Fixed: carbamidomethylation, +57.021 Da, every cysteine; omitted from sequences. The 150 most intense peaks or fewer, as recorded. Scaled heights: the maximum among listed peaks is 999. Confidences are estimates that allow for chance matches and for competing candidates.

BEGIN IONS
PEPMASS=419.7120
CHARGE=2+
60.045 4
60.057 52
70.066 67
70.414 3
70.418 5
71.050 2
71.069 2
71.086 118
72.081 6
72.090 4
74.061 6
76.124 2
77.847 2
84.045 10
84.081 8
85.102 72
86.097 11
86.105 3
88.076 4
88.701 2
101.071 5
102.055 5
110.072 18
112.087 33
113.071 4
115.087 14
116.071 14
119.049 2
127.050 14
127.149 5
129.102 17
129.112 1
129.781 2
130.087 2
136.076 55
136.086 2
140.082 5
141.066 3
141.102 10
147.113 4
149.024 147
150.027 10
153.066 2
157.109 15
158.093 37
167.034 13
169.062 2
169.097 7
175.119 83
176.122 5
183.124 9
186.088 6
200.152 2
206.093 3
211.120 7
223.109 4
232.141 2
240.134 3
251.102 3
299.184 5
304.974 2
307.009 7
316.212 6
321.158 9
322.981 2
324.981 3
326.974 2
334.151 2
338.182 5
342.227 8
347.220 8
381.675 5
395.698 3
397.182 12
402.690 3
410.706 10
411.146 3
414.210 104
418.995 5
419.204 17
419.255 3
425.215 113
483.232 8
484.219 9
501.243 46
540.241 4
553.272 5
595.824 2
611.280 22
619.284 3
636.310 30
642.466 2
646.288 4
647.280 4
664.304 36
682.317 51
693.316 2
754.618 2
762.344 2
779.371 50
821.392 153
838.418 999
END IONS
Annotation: 175.119 (y1 +R) | 338.182 (y2 +Y) | 425.215 (y3 +S) | 540.241 (y4 +D) | 611.280 (y5 +A) | 682.317 (y6 +A) | 299.184 (b3 +RAA) | 414.210 (b4 +D) | 501.243 (b5 +S) | 664.304 (b6 +Y) | 157.109 (y1-H2O) | 158.093 (y1-NH3) | 321.158 (y2-NH3) | 211.120 (b2-NH3) | 397.182 (b4-NH3) | 483.232 (b5-H2O) | 484.219 (b5-NH3) | 647.280 (b6-NH3) | 129.112 (a1) | 200.152 (a2) | 636.310 (a6) | 410.706 (precursor-H2O(2+)) | 838.418 (precursor) | 60.045 (immonium S) | 112.087 (immonium R-NH3) | 136.076 (immonium Y) | 176.122 (y1+i)
Likeliest peptide: RAADSYR
Estimated probability: 0.99
Modified residues: none
Chemical formula: C34H55N13O12
Calculated monoisotopic mass: 837.4093 Da
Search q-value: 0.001
Protein match: Isoleucine--tRNA ligase (ileS, A0A7H8U9I7)
Protein positions: 647-653

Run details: Sample organism: Enterobacter cloacae. The sample: strain: ATCC 23355; material: cell lysate; extract: streptavidin enrichment of click-labelled proteins. Digested with trypsin. The spectra were recorded on Q Exactive Plus. Charge deconvolution was applied to those fragments whose charge was readable.